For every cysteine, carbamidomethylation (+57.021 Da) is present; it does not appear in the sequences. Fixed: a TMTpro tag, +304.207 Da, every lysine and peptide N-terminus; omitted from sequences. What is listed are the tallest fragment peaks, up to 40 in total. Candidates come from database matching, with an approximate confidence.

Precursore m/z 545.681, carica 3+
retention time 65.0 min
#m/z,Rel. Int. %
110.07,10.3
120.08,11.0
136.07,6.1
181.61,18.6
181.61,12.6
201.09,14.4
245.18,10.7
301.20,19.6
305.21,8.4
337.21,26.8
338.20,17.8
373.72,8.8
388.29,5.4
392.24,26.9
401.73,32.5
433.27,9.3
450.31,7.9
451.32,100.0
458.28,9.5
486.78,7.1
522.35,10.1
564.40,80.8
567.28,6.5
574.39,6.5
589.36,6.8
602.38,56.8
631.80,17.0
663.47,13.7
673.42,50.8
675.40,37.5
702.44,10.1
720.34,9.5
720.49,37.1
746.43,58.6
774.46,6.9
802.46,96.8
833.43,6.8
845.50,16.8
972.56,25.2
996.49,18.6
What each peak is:
mz,ion
451.32,y1
564.40,y2
663.47,y3
720.49,y4
392.24,b1
602.38,b3
673.42,b4
802.46,b5
972.56,b7
574.39,a3
774.46,a5
201.09,AE internal
305.21,tag ion
Putative peptide: SPLAELGVLK, probability 99%
Chemical formula: C63[13C]14H133N13[15N]4O20
Monoisotopic mass: 1634.0264 Da
Source protein: DNA excision repair protein ERCC-6-like (ERCC6L, Q2NKX8)
Observed mass: 1634.021 Da
Order taken from the database: P2-L3

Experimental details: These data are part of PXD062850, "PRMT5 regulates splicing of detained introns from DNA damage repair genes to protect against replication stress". The analysed material came from Homo sapiens. Experimental condition: material: Merkel cell carcinoma cells. For digestion, trypsin was used. Acquisition details: instrument Orbitrap Eclipse, fragmentation HCD.